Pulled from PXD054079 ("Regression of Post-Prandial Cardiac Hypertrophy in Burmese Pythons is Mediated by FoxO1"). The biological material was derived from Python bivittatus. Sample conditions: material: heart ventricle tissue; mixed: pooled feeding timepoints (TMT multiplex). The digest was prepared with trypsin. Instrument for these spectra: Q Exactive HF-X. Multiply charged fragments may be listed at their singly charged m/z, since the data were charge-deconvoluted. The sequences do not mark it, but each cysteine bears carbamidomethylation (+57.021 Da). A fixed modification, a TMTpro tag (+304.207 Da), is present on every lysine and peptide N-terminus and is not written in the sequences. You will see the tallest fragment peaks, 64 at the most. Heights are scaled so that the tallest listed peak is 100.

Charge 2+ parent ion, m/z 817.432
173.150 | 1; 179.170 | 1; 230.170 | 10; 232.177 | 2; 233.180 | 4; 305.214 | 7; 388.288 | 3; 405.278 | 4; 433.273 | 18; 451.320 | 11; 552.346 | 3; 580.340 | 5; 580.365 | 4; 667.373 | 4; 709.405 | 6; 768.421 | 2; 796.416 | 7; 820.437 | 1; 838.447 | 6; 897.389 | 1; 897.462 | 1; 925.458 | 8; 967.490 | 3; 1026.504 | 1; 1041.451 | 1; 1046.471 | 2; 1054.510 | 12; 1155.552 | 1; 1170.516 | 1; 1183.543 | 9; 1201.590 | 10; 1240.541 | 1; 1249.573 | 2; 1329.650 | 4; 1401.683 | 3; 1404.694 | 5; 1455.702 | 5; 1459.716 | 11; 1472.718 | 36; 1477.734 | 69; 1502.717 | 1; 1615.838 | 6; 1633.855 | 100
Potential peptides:
#1 QFSEEEEK (confident, 99%)
Mods: only the fixed ones; Calculated monoisotopic mass: 1632.8492 Da; Matched intensity: 57%; Cleavages seen: 7 of 7; Protein match: Methylcrotonoyl-CoA carboxylase beta chain, mitochondrial (MCCC2, A0A9F5IXV2); Order not shown by the fragments: none
Fragment ions:
| m/z | ion |
|---|---|
| 305.214 | tag ion |
| 405.278 | a(1)+ |
| 433.273 | b(1)+ |
| 451.320 | y(1)+ |
| 552.346 | a(2)+ |
| 580.340 | b(2)+ |
| 580.365 | y(2)+ |
| 667.373 | b(3)+ |
| 709.405 | y(3)+ |
| 768.421 | a(4)+ |
| 796.416 | b(4)+ |
| 820.437 | y(4)-H2O+ |
| 838.447 | y(4)+ |
| 897.462 | a(5)+ |
| 925.458 | b(5)+ |
| 967.490 | y(5)+ |
| 1026.504 | a(6)+ |
| 1054.510 | b(6)+ |
| 1155.552 | a(7)+ |
| 1183.543 | b(7)+ |
| 1201.590 | y(7)+ |
| 1633.855 | prec+ |